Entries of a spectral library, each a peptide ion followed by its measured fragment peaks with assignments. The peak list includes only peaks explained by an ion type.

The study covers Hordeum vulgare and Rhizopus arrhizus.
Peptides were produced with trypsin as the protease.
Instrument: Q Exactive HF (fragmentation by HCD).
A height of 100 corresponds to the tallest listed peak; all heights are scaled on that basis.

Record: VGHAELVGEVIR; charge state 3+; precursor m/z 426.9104
pk 102.056 10 (immonium E)
pk 110.072 19 (immonium H)
pk 175.119 38 (y_1)
pk 271.178 12 (y_2-NH3)
pk 286.137 12 (VGE internal)
pk 288.204 10 (y_2)
pk 294.156 11 (b_3)
pk 387.270 37 (y_3)
pk 494.236 31 (b_5)
pk 516.308 11 (y_4)
pk 573.336 100 (y_5)
pk 607.314 31 (b_6)
Probability correct: 99%